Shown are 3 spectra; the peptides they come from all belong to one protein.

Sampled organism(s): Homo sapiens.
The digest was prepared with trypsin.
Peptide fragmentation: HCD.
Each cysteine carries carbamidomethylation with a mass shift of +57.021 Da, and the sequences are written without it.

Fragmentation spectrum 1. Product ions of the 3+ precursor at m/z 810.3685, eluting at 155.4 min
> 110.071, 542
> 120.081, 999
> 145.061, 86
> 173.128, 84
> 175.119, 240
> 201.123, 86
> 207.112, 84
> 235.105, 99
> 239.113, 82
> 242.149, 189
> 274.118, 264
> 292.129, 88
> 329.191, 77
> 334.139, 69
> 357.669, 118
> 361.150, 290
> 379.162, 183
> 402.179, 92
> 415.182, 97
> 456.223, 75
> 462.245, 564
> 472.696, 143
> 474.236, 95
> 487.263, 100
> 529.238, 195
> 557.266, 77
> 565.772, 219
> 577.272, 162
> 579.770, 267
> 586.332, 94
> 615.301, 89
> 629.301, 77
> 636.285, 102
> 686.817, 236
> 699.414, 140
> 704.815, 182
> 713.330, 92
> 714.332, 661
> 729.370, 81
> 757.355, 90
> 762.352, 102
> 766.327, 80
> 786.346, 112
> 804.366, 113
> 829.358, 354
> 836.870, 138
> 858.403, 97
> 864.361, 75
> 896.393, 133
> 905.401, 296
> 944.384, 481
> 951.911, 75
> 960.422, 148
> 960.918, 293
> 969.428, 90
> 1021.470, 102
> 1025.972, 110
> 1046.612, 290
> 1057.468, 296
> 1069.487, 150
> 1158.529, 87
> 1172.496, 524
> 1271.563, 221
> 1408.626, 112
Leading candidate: GSFSIQHTYHVDIN[Deamidated]DHDWTR (confidence 0.99)
Annotation: y1 +R = 175.119, y3 +WT = 462.245, y4 +D = 577.272, y5 +H = 714.332, y5++ = 357.669, y6 +D = 829.358, y6++ = 415.182, y7 +N[Deamidated] = 944.384, y7++ = 472.696, y8 +I = 1057.468, y8++ = 529.238, y9 +D = 1172.496, y10 +V = 1271.563, y10++ = 636.285, y11 +H = 1408.626, y11++ = 704.815, y12++ +Y = 786.346, y13++ +T = 836.870, y14++ +H = 905.401, y15++ +Q = 969.428, y16++ +I = 1025.972, y17++ +S = 1069.487, y17+++ = 713.330, y18+++ +F = 762.352, b2 +GS = 145.061, b3 +F = 292.129, b4 +S = 379.162, b7 +IQH = 757.355, b8 +T = 858.403, b9 +Y = 1021.470, b10 +H = 1158.529, b10++ = 579.770, b11++ +V = 629.301, b12++ +D = 686.817, y14-H2O++ = 896.393, y15-H2O++ = 960.422, y15-NH3++ = 960.918, b3-H2O = 274.118, b4-H2O = 361.150, b5-H2O = 474.236, a7 = 729.370, parent-H2O+++ = 804.366, internal SI-CO = 173.128, internal SI = 201.123, internal SF-CO = 207.112, internal SF = 235.105, internal HT = 239.113, internal IQ = 242.149, internal HTY = 402.179, H immonium = 110.071, F immonium = 120.081

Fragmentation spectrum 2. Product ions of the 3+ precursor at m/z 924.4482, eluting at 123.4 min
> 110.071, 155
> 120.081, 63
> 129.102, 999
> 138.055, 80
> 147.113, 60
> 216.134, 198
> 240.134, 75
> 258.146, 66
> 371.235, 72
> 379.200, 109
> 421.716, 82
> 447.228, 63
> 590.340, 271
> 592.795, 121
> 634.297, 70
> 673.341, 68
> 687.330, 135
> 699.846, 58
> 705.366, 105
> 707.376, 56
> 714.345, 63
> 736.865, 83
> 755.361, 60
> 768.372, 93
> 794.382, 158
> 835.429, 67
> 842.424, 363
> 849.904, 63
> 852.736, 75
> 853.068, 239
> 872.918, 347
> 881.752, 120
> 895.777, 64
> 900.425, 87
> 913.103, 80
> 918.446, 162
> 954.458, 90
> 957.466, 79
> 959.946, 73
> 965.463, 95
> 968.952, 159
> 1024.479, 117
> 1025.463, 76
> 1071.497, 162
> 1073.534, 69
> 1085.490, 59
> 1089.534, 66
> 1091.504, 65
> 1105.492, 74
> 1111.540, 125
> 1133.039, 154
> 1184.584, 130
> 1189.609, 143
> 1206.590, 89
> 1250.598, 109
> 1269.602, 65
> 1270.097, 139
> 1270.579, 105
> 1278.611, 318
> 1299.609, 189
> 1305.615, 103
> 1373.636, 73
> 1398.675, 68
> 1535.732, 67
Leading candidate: SKGSFSIQHTYHVDINDHDWTRK (confidence 0.99)
Annotation: y1 +K = 147.113, y4 +WTR = 590.340, y5 +D = 705.366, y6 +H = 842.424, y6++ = 421.716, y7 +D = 957.466, y8 +N = 1071.497, y9 +I = 1184.584, y9++ = 592.795, y10 +D = 1299.609, y11 +V = 1398.675, y11++ = 699.846, y12 +H = 1535.732, y12++ = 768.372, y13++ +Y = 849.904, y14++ +T = 900.425, y15++ +H = 968.952, y17++ +IQ = 1089.534, y18++ +S = 1133.039, y19++ +F = 1206.590, y21++ +GS = 1278.611, y21+++ = 852.736, b2 +SK = 216.134, b7 = 707.376, b8 +Q = 835.429, b10 +HT = 1073.534, b12 +YH = 1373.636, b12++ = 687.330, b13++ +V = 736.865, b14++ +D = 794.382, b17++ +IND = 965.463, b19++ +HD = 1091.504, y1-H2O = 129.102, y15-H2O++ = 959.946, y16-NH3++ = 1024.479, y21-H2O++ = 1269.602, y21-NH3++ = 1270.097, b18-NH3++ = 1025.463, parent-H2O+++ = 918.446, H immonium = 110.071, F immonium = 120.081

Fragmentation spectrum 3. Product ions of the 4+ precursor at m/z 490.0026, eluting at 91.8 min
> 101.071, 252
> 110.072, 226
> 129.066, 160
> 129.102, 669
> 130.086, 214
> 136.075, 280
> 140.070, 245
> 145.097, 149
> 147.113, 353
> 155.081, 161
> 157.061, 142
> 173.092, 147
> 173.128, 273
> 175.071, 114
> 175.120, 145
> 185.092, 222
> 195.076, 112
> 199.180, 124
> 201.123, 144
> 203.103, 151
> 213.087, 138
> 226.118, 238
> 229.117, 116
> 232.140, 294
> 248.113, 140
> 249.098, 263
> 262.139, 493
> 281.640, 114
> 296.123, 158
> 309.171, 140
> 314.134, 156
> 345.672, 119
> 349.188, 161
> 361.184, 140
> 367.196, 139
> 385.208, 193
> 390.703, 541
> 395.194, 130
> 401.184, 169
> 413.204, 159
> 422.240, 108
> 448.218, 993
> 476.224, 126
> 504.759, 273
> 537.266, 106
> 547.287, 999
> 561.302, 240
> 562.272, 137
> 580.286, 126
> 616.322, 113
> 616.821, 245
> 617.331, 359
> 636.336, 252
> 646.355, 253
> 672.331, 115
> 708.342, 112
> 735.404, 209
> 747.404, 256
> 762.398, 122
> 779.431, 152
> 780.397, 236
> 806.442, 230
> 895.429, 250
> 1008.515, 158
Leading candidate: QHLGGSQQLLN[Deamidated]YKQEGR (confidence 0.99)
Annotation: y1 +R = 175.120, y2 +G = 232.140, y3 +E = 361.184, y5 +KQ = 617.331, y5++ = 309.171, y6 +Y = 780.397, y6++ = 390.703, y7 +N[Deamidated] = 895.429, y7++ = 448.218, y8 +L = 1008.515, y8++ = 504.759, y9++ +L = 561.302, b6 = 580.286, b7 +Q = 708.342, y6-H2O = 762.398, y10-H2O++ = 616.322, y10-NH3++ = 616.821, b2-H2O = 248.113, b2-NH3 = 249.098, b5-NH3 = 476.224, b6-H2O = 562.272, b6-H2O++ = 281.640, b7-H2O++ = 345.672, a1 = 101.071, internal LN[Deamidated]-CO = 201.123, internal LN[Deamidated] = 229.117, H immonium = 110.072, Y immonium = 136.075

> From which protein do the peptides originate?
Semenogelin-2 (SEMG2, Q02383).

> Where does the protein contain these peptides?
SKGSFSIQHTYHVDINDHDWTRK (59-81), GSFSIQHTYHVDINDHDWTR (61-80), QHLGGSQQLLNYKQEGR (98-114).

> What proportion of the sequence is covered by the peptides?
The coverage comes to 40 of 582 residues, or 7%.